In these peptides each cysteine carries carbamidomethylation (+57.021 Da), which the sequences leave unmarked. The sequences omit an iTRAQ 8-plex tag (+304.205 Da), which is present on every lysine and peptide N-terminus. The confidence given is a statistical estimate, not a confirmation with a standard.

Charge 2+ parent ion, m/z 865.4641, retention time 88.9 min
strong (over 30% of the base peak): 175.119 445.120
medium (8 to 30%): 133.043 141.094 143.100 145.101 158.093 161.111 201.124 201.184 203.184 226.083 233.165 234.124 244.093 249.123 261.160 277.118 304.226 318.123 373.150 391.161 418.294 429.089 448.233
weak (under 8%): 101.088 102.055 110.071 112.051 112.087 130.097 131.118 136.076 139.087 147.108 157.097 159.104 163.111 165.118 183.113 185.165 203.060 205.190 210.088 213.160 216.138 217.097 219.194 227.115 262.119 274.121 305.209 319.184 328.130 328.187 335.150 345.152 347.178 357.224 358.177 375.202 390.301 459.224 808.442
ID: LFENFLVDICR 99%
Modified residues: only the fixed ones | Elemental formula: C72[13C]7H124N19[15N]O21S | Precursor mass error: -2.3 ppm | Cleavages seen: 5 of 10 | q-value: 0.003 | Measured neutral mass: 1728.914 Da | Order not fixed by the main ion series: F2-N4, F5-D8
Peak labels: y1 at 175.12; y2 at 335.15; y3 at 448.23; b1 at 418.29; b4 at 808.44; y1-NH3 at 158.09; y2-NH3 at 318.12; a1 at 390.30; E immonium at 102.06; R-NH3 immonium at 112.09; C(cam) immonium at 133.04; cleaved tag at 305.21

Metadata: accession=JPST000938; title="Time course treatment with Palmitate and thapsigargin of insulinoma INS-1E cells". Sample from Rattus rattus. Sample conditions: material: INS-1E insulinoma cells; strain: INS-1E. The protein sample was treated with trypsin for digestion. Instrument: LTQ Orbitrap Velos, HCD.